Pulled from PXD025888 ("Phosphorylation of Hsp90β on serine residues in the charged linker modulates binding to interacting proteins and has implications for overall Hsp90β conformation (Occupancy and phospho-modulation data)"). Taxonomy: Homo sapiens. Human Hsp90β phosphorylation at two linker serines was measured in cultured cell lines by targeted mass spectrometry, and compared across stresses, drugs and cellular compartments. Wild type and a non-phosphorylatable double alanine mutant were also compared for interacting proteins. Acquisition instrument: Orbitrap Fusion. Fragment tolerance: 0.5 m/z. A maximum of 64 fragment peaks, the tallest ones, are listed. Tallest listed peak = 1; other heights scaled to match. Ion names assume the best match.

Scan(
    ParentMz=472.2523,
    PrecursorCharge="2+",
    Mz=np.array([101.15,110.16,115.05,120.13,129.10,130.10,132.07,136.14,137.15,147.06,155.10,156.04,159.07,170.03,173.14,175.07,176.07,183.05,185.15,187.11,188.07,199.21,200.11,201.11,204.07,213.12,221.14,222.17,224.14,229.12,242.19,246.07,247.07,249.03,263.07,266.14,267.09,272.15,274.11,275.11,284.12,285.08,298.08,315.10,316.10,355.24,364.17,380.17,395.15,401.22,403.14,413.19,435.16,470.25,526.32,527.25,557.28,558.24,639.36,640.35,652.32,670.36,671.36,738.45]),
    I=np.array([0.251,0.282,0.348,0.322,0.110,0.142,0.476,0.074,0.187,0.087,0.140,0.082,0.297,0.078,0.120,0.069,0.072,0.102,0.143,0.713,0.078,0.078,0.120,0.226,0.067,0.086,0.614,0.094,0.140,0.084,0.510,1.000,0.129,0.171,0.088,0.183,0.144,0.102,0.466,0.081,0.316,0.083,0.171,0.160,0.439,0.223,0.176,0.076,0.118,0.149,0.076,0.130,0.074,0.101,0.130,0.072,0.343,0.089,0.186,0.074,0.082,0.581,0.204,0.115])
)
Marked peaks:
ion	m/z
y1	155.10
y2	242.19
y3	355.24
y4	470.25
y5	557.28
y6	670.36
b2	274.11
y1-H2O	137.15
y2-H2O	224.14
y6-H2O	652.32
a2	246.07
imm W	159.07
y5 M+1	558.24
y6 M+1	671.36
Hits:
- SWLSDISK[+8.0142] (99%)
Modified residues: a heavy SILAC label on K8 | Chemical formula: C36[13C]6H66N8[15N]2O14 | Intensity explained: 34% | Species: Homo sapiens | Measured neutral mass: 942.490 Da